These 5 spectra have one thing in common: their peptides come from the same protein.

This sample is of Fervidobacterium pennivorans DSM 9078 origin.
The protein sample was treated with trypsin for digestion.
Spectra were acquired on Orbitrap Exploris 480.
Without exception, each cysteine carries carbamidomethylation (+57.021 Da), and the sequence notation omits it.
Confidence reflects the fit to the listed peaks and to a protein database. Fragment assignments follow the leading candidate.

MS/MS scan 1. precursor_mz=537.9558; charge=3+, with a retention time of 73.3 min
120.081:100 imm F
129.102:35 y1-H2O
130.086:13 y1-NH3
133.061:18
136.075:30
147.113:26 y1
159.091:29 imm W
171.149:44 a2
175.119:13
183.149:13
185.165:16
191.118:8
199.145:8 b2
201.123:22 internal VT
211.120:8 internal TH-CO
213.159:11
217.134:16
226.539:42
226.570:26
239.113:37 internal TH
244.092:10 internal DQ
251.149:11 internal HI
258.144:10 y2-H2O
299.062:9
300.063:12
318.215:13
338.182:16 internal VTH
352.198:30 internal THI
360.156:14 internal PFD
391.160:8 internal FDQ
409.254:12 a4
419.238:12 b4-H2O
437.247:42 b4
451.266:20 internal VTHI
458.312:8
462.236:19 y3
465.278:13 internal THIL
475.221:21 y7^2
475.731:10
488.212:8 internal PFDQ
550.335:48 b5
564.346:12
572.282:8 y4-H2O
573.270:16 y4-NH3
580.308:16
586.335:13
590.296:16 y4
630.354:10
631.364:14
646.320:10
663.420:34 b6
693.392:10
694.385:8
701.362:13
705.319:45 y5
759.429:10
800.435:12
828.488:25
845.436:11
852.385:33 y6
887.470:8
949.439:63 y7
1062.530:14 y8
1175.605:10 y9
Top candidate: VVTHILPFDQWEK, firm

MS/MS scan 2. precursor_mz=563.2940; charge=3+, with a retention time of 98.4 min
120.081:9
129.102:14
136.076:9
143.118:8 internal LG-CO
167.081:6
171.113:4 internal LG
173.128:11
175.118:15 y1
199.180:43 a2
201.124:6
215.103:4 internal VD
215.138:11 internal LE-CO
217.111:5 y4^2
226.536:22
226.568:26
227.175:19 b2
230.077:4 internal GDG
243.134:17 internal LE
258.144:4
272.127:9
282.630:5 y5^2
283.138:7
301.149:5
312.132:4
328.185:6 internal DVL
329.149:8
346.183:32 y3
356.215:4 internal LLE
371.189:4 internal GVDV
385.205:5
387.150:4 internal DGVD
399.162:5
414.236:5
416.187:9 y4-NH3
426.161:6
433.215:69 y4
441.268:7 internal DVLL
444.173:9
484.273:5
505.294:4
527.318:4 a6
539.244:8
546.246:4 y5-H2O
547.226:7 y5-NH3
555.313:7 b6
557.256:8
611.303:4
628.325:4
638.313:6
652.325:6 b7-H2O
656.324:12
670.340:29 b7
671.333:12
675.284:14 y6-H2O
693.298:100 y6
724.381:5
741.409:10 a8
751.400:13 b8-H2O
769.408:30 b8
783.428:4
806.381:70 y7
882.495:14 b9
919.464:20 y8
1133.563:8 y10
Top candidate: LLGDGVDVLLEMSGNR, firm

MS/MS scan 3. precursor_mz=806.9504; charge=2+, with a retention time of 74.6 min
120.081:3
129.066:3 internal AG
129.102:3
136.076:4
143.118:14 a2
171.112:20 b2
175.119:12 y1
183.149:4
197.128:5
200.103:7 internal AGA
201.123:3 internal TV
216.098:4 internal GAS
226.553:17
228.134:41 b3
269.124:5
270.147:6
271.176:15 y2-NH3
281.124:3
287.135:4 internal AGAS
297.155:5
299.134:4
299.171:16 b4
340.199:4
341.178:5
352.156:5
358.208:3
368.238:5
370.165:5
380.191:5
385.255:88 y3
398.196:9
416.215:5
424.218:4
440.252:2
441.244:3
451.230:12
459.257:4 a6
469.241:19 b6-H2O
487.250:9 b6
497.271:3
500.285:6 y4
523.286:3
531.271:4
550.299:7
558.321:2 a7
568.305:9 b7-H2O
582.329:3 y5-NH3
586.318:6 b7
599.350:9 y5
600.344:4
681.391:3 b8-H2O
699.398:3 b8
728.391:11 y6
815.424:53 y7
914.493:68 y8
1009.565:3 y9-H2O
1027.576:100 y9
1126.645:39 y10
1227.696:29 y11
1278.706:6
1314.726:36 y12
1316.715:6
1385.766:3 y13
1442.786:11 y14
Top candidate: VAGASTVIVSEVDPLR, firm

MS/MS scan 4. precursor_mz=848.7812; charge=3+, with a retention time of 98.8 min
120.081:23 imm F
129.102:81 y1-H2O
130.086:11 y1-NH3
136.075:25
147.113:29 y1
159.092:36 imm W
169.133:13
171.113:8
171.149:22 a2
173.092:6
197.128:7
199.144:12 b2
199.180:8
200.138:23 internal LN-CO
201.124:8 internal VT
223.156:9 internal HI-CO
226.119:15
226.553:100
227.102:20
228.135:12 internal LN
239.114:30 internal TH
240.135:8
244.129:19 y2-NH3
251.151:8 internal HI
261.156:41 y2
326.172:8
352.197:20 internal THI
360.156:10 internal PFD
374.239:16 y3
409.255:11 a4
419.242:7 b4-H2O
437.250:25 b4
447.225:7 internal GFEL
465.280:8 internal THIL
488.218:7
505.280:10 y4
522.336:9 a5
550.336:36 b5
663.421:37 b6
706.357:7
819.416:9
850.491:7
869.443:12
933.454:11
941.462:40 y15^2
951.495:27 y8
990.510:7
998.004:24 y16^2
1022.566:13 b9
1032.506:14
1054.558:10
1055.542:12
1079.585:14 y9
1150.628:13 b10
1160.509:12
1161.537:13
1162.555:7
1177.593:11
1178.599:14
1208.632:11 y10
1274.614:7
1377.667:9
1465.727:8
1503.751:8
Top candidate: VVTHILPFDQWEKGFELMLNK, firm

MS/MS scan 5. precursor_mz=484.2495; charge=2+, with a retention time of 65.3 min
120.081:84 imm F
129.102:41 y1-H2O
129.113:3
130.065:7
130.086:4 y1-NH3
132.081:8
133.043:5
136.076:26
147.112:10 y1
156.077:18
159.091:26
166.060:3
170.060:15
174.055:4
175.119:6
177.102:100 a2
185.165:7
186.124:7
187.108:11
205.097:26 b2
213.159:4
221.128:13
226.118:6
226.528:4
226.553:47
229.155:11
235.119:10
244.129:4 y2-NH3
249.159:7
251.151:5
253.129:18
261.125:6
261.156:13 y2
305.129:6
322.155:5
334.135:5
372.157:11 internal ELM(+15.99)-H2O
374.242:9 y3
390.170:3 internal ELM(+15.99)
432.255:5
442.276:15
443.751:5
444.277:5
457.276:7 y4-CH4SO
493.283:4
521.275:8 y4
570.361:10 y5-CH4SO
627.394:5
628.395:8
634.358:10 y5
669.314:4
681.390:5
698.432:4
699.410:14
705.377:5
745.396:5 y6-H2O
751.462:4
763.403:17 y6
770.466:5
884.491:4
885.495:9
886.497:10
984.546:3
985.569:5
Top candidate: GFELM(+15.99)LNK, firm

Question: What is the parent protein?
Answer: Theronine dehydrogenase-like Zn-dependent dehydrogenase (Ferpe_1637, H9UDV2).

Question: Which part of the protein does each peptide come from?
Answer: VAGASTVIVSEVDPLR (197-212), LLGDGVDVLLEMSGNR (239-254), VVTHILPFDQWEK (324-336), VVTHILPFDQWEKGFELMLNK (324-344), GFELMLNK (337-344).

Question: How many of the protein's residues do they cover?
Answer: 53 of 354 residues (15%).